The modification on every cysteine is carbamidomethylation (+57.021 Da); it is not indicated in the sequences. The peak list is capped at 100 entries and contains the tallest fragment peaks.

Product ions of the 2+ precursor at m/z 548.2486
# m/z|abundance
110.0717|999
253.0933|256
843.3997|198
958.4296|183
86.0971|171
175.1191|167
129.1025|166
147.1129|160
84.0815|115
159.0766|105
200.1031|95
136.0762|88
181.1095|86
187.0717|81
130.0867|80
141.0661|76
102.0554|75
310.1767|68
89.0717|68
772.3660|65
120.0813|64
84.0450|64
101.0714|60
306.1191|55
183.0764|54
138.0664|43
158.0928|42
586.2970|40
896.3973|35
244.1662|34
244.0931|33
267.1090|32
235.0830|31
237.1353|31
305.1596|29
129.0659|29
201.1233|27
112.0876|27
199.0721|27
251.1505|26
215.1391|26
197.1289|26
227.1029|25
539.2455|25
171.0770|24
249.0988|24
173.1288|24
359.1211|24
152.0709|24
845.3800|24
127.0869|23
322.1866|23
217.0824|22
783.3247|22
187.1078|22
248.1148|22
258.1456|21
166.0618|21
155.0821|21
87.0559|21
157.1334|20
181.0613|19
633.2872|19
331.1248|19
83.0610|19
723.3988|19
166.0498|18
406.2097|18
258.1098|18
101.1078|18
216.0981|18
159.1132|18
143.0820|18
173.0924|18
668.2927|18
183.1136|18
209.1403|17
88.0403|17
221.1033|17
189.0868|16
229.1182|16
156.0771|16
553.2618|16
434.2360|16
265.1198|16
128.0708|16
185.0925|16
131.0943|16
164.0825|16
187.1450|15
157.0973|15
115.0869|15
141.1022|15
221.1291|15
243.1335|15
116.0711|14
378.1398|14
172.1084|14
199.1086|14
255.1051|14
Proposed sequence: HDAGEYTFR [secure, 99%]
Formula: C48H66N14O16
Precursor error: +4.1 ppm
Matched intensity: 54%
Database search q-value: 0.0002
From protein: Kettin homolog (ketn-1, V6CLP5)
Neutral mass: 1094.483 Da
Fragment ions: 84.0450 [immonium E-H2O], 88.0403 [immonium D], 101.0714 [internal-AG-CO], 102.0554 [immonium E], 110.0717 [immonium H], 112.0876 [immonium R-NH3], 120.0813 [immonium F], 129.0659 [internal-AG], 136.0762 [immonium Y], 158.0928 [y1-NH3], 159.0766 [internal-DA-CO], 175.1191 [y1], 187.0717 [internal-DA], 235.0830 [b2-H2O], 244.0931 [internal-DAG], 253.0933 [b2], 258.1098 [internal-AGE], 265.1198 [internal-YT], 305.1596 [y2-NH3], 306.1191 [b3-H2O], 322.1866 [y2], 406.2097 [y3-NH3], 539.2455 [p-H2O++], 586.2970 [y4], 772.3660 [y6], 843.3997 [y7], 958.4296 [y8]

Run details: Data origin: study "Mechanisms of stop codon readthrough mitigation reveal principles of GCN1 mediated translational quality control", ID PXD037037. Species in the dataset: Caenorhabditis elegans and Homo sapiens. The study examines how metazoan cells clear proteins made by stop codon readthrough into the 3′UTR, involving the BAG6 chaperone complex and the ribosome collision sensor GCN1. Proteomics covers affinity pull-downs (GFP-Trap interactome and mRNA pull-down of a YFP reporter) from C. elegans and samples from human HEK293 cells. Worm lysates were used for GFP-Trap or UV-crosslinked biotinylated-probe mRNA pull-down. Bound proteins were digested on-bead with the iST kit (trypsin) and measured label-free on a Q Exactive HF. Proteins were cut into peptides with trypsin. Run on Q Exactive HF, fragmented with HCD.